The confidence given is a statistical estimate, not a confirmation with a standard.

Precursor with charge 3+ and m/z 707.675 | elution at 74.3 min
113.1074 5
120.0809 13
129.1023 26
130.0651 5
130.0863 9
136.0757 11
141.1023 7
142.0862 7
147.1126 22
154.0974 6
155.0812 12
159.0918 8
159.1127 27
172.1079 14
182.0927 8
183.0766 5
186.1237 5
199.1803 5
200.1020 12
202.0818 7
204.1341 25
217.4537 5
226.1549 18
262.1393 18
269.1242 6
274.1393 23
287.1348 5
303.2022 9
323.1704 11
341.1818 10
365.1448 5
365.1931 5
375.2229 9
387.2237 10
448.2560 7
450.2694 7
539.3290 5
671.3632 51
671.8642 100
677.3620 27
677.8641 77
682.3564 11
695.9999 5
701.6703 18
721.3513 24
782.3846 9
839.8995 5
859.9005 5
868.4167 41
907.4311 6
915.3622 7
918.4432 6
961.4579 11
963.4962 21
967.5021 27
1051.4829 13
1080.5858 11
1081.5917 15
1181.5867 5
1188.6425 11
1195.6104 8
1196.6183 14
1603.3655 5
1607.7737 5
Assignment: QASVGDC[Carbamidomethyl]NTPKPGLMDFVGK
Confidence: secure
PTMs: carbamidomethylation on C7; Formula: C90H145N25O30S2; Calculated monoisotopic mass: 2120.0031 Da; Explained intensity: 32%; Backbone bonds with an ion: 11 of 19; Protein match: Acyl-CoA-binding protein (A0A0F7SH47); Residues: 38-57; Measured neutral mass: 2120.003 Da; Residues the ladder does not order: Q1-A2, C7-T9, P10-K11, P12-D16
Ions assigned: 120.0809 is imm. F, 129.1023 is y1-H2O, 130.0863 is y1-NH3, 147.1126 is y1, 172.1079 is a2, 182.0927 is b2-H2O, 183.0766 is b2-NH3, 186.1237 is y2-H2O, 200.1020 is b2, 204.1341 is y2, 269.1242 is b3-H2O, 287.1348 is b3, 303.2022 is y3, 450.2694 is y4, 701.6703 is precursor-H2O(3+), 782.3846 is y14(2+), 839.8995 is y15(2+), 859.9005 is y16-NH3(2+), 868.4167 is y16(2+), 915.3622 is b9-H2O, 961.4579 is y18(2+), 963.4962 is y9, 1188.6425 is y11
Apparently also in the isolation window: NSYGSWPSFGEGK/2 at m/z 708.32, with 202.0818 is b2, 365.1448 is b3, 721.3513 is y7, 907.4311 is y8, 1051.4829 is y10

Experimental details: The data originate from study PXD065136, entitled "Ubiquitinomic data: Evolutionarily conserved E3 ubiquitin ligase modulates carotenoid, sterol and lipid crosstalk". Organism of origin: Phaffia rhodozyma. Conditions of this sample: strain: CBS 6938; material: cells; time: 12 h culture; extract: K-ε-GG ubiquitin remnant peptide enrichment. enzyme=trypsin. Acquired on Q Exactive HF-X with HCD.